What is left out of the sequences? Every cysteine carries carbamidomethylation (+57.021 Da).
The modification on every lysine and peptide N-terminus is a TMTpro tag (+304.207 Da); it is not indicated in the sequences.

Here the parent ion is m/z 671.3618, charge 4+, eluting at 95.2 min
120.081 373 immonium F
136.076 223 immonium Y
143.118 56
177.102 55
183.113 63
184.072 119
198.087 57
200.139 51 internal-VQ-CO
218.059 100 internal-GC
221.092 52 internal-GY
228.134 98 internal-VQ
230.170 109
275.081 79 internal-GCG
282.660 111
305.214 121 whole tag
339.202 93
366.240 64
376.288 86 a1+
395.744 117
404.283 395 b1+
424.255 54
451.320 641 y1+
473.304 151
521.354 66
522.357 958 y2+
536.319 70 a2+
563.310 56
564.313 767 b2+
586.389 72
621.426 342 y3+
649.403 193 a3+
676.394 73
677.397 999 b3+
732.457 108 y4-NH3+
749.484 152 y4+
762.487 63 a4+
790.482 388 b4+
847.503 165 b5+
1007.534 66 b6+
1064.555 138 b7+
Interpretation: VCLIGCGFSTGYGSAVQVAK, probability 99%
Modified residues: only the fixed ones; Theoretical neutral mass: 2681.4166 Da; Precursor error: +0.5 ppm; Matched intensity: 83%; Bond coverage: 11 of 19; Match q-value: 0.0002; Order taken from the database: F8-V16

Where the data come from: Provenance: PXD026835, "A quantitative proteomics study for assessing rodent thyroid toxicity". The sample derives from Rattus norvegicus. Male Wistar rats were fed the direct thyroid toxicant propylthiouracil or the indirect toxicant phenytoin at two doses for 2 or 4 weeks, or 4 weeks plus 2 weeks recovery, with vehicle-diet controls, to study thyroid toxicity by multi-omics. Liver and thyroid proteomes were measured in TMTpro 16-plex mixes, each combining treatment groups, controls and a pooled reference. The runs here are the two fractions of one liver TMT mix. Recorded for this sample: strain: Wistar (RjHan:WI), male; material: liver; fraction: 1. Digestion protease: trypsin. Note that the data were acquired on Q Exactive HF with HCD fragmentation.